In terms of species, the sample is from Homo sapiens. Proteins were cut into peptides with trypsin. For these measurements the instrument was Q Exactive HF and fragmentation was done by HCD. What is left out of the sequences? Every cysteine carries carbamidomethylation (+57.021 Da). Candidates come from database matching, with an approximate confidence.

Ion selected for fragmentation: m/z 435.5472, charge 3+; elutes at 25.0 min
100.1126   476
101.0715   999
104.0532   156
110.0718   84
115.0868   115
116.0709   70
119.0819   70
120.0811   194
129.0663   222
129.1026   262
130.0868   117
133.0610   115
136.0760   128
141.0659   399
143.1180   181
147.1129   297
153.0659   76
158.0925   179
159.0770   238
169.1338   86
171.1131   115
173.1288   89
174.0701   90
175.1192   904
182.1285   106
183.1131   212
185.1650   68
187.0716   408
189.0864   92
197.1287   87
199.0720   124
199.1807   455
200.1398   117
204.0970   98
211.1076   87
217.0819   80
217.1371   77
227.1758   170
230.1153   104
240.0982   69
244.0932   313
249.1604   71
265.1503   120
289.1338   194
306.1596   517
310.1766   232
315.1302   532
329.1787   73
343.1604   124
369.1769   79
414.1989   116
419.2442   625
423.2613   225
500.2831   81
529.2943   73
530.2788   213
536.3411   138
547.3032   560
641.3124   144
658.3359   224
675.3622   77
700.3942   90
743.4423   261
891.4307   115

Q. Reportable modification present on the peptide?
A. No modifications to list.

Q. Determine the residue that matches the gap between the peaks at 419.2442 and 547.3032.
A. The gap equals 128.0590 and corresponds to glutamine (Q), which has a residue mass of 128.0586.

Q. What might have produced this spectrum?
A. ADQVDTQQLMR
How sure: confident, 99%

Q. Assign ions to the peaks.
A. Imm-Q (101.0715), Imm-M (104.0532), y1-NH3+ (158.0925), a2+ (159.0770), y1+ (175.1192), b2+ (187.0716), y2-NH3+ (289.1338), y2+ (306.1596), b3+ (315.1302), int(DQV) (343.1604), b4+ (414.1989), y3+ (419.2442), y4-H2O+ (529.2943), y4-NH3+ (530.2788), y4+ (547.3032), y5-NH3+ (658.3359), y5+ (675.3622), y7+ (891.4307)

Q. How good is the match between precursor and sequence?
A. Theoretical m/z 435.5470; mass error +0.6 ppm.

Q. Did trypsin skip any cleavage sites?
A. No missed sites.